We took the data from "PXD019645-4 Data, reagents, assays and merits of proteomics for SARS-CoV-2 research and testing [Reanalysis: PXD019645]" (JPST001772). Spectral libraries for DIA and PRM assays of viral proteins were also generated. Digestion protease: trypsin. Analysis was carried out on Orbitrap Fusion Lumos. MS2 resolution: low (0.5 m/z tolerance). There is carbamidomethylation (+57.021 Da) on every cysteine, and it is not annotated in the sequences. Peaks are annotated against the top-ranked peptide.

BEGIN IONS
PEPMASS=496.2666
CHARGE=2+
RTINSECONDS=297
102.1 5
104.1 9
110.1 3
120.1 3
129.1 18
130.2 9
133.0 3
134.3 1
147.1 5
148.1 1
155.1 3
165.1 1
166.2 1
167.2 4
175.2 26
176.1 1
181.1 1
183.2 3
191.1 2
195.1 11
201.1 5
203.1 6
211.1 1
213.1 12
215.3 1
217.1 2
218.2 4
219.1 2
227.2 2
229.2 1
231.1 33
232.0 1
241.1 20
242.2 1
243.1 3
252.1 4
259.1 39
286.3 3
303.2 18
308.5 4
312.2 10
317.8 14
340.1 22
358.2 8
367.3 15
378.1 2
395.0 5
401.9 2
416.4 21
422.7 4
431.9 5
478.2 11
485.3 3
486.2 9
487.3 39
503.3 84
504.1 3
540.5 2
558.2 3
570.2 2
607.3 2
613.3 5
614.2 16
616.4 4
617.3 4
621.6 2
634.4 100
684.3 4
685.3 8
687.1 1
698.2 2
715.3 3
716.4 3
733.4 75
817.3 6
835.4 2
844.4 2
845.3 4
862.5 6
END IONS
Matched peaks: 102.1 a1, 104.1 imm M, 175.2 y1, 231.1 a2, 241.1 b2-H2O, 252.1 y4²⁺, 259.1 b2, 303.2 y2, 317.8 y5²⁺, 340.1 b3-H2O, 358.2 b3, 367.3 y6²⁺, 416.4 y3, 431.9 y7²⁺, 485.3 y4-H2O, 486.2 y4-NH3, 487.3 precursor-H2O²⁺, 503.3 y4, 504.1 y4 M+1, 558.2 b5-H2O, 616.4 y5-H2O, 634.4 y5, 716.4 y6-NH3, 733.4 y6, 817.3 b7, 862.5 y7
Best match: EEVMSLKR, 99%
Molecular formula: C41H74N12O14S; Monoisotopic mass: 990.5168 Da; Intensity explained: 73%; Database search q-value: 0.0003; Precursor neutral mass: 990.519 Da